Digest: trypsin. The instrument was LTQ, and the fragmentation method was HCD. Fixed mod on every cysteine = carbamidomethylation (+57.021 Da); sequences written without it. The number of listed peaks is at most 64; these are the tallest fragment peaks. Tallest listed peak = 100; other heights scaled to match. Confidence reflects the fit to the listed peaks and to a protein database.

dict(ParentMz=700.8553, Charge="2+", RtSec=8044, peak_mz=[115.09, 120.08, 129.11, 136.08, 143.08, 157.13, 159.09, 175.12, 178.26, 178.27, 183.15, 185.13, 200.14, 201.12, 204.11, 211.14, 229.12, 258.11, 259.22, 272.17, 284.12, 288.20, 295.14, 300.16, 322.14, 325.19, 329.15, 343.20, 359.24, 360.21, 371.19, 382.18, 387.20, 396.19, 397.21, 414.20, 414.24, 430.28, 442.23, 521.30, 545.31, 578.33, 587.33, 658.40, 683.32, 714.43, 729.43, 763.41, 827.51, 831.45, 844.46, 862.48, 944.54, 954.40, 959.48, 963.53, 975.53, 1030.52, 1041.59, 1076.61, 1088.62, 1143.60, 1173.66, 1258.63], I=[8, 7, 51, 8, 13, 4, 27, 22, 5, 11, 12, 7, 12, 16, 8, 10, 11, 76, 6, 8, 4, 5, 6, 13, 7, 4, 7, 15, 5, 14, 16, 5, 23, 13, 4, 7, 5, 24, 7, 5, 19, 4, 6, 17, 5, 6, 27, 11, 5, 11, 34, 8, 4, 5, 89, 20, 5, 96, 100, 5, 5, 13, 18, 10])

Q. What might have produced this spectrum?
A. AADLADDALDAAIR
Chance of being right: 99%

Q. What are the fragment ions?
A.
1030.52 → y10
959.48 → y9
258.11 → b3
844.46 → y8
729.43 → y7
430.28 → y4
175.12 → y1
545.31 → y5
658.40 → y6
371.19 → b4
201.12 → internal-DL-CO
343.20 → a4
143.08 → b2
1143.60 → y11
300.16 → internal-ADL
229.12 → internal-DL
1258.63 → y12
115.09 → a2
442.23 → b5
185.13 → internal-LA
414.24 → a5
288.20 → y2
359.24 → y3
157.13 → internal-LA-CO

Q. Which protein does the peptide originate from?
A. Probable Xaa-Pro dipeptidase protein (RHE_CH03021, Q2K5U8), residues 164 to 177.

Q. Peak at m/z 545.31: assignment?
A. The m/z 545.31 peak is y5, meaning the last 5 residues (DAAIR), charge 1+.

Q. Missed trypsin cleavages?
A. Missed cleavages: none.

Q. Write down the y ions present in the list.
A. y1, y2, y3, y4, y5, y6, y7, y8, y9, y10, y11 and y12.